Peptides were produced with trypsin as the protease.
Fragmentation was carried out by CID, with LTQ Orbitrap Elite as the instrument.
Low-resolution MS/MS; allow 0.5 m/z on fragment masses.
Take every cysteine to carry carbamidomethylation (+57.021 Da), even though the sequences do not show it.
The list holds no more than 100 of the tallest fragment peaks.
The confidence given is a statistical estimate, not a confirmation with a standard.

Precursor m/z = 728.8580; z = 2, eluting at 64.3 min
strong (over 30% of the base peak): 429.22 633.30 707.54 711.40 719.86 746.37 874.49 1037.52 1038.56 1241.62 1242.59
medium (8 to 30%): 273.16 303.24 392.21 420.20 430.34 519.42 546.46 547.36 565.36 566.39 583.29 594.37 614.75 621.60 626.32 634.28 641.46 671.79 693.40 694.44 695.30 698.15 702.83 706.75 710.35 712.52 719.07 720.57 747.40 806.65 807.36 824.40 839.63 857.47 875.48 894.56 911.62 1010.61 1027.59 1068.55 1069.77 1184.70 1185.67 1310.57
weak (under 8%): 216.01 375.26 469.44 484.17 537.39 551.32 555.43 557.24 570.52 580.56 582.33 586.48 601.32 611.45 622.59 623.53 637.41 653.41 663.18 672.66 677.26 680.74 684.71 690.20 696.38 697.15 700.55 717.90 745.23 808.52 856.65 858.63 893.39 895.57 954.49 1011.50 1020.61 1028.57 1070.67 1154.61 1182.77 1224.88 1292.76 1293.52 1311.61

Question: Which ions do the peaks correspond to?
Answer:
216.01	b2
273.16	b3
303.24	y3
392.21	a4
420.20	b4
519.42	y9++
583.29	b5
621.60	y11++
633.30	y6
634.28	y6 isotope
671.79	y12++
693.40	b6-H2O
711.40	b6
712.52	b6 isotope
719.86	parent-H2O++
746.37	y7
747.40	y7 isotope
807.36	b7-NH3
808.52	b7-NH3 isotope
824.40	b7
857.47	y8-NH3
858.63	y8-NH3 isotope
874.49	y8
875.48	y8 isotope
893.39	b8-H2O
1037.52	y9
1038.56	y9 isotope
1154.61	b10
1184.70	y10
1241.62	y11
1242.59	y11 isotope
1310.57	b12
1311.61	b12 isotope

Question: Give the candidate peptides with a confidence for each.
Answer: {"NTGFYQLSNEGVK": "almost certain"}

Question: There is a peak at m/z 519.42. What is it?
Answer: What appears at m/z 519.42 is y9++, namely the last 9 residues (YQLSNEGVK), charge 2+.

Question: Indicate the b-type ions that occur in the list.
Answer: b2, b3, b4, b5, b6, b7, b10 and b12.